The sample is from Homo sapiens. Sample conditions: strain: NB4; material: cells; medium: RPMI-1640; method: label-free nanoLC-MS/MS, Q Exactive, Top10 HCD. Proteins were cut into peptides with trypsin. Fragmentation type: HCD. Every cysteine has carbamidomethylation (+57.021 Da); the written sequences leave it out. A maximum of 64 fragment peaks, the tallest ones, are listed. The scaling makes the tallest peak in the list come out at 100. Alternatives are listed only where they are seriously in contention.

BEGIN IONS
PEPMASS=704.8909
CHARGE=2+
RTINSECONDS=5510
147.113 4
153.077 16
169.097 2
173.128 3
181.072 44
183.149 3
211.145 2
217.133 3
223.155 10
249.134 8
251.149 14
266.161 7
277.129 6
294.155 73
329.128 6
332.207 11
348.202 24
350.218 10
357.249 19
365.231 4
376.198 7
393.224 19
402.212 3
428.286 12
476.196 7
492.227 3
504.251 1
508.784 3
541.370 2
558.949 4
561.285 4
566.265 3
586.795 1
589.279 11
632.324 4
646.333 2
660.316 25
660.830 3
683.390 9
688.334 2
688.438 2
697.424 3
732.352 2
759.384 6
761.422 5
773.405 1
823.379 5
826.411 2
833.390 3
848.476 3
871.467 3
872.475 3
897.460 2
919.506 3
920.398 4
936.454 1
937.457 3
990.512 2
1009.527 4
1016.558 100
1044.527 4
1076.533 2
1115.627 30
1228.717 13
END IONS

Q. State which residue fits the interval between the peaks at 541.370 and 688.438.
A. The step is 147.068; phenylalanine (F) has residue mass 147.068 and matches it.

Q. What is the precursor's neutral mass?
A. The expression (m/z − 1.00728) × 2 evaluates to 1407.767 Da.

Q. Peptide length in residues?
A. The peptide is 12 residues long.

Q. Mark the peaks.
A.
mz,ion
147.113,y1
153.077,a1
169.097,PA internal
181.072,b1
183.149,PL-CO internal
211.145,PL internal
266.161,a2
294.155,b2
329.128,PAC internal
357.249,y3
365.231,a3
393.224,b3
428.286,y4
476.196,PACF internal
492.227,ACFL internal
508.784,y9++
541.370,y5
589.279,PACFL internal
660.316,PACFLA internal
688.438,y6
848.476,y7
919.506,y8
1016.558,y9
1115.627,y10
1228.717,y11

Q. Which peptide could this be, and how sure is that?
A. [+43.0058]-HIVPACFLAPLK - confident, 99%

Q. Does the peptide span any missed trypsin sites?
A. The peptide contains none.

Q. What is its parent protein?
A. Exportin-T (XPOT, O43592), residues 872 to 883.

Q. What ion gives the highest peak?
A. m/z 1016.558 is labelled y9, which refers to the last 9 residues (PACFLAPLK), charge 1+.